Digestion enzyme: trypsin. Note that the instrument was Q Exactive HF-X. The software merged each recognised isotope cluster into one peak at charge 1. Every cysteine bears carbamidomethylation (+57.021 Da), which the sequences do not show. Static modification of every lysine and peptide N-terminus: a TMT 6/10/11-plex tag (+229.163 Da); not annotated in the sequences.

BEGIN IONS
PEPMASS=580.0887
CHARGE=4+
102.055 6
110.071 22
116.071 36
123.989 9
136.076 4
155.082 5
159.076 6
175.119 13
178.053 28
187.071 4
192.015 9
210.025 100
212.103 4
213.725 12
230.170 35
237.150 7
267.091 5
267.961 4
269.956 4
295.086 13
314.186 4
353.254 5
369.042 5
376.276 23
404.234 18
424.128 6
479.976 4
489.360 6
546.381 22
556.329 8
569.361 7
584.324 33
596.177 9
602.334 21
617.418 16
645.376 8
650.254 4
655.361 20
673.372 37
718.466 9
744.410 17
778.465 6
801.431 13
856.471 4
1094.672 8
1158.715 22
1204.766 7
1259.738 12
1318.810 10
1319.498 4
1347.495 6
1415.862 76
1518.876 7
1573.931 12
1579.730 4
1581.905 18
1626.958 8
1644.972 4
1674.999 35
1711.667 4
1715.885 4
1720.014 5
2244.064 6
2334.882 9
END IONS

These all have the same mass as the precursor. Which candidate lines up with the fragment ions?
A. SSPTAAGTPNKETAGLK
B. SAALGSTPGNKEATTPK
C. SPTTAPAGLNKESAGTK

Chosen: A (SSPTAAGTPNKETAGLK). b and y ions matched to peaks: 15 for A, 1 for B and 1 for C.

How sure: near certain
Fragment annotation: 102.055 = imm(E), 159.076 = internal GT, 212.103 = internal PN, 230.170 = whole tag, 376.276 = y1, 404.234 = b2, 489.360 = y2, 546.381 = y3, 569.361 = internal PNK, 584.324 = b4-H2O, 602.334 = b4, 617.418 = y4, 645.376 = a5, 655.361 = b5-H2O, 673.372 = b5, 718.466 = y5, 744.410 = b6, 778.465 = y11-H2O(2+), 801.431 = b7, 1204.766 = y7, 1318.810 = y8, 1415.862 = y9, 1573.931 = y11, 1626.958 = y12-H2O, 1644.972 = y12